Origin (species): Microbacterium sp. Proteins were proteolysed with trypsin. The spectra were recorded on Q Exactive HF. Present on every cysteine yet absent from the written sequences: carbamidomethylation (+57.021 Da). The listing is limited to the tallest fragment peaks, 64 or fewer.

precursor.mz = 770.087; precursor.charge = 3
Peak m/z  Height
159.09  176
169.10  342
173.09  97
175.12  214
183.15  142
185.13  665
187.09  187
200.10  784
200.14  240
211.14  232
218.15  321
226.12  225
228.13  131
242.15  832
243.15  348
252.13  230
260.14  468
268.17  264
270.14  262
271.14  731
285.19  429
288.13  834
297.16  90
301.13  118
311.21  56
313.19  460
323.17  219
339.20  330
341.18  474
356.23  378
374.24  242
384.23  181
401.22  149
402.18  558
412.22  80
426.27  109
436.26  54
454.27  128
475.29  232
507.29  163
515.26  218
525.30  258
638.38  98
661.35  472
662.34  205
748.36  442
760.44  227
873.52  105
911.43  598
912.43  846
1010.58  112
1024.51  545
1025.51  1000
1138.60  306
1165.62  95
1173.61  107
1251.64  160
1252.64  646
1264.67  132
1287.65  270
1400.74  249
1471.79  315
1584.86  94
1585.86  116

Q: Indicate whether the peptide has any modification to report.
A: Yes, this peptide has dioxidation on M14.

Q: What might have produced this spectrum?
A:
  LAGAAPATALAINM[Dioxidation]HLVWTGVAK [90%]

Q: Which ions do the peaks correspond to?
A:
ion	m/z
Imm-W	159.09
b2	185.13
int(AGA)	200.10
y2-H2O	200.14
y2	218.15
int(GVA)	228.13
b3	242.15
int(PAT-H2O)	252.13
int(PAT)	270.14
int(AGAA)	271.14
a4	285.19
int(GAAP)	297.16
b4	313.19
int(APAT)	341.18
y4-H2O	356.23
y4	374.24
int(PATAL)	454.27
y5	475.29
int(PATALA)	525.30
y7	760.44
y8	873.52
y9	1010.58
y10	1173.61
y11	1287.65
y12	1400.74
y13	1471.79
y14	1584.86
y14 isotope	1585.86

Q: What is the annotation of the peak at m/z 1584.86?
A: That's y14 at m/z 1584.86, in other words the last 14 residues (LAINMHLVWTGVAK), charge 1+.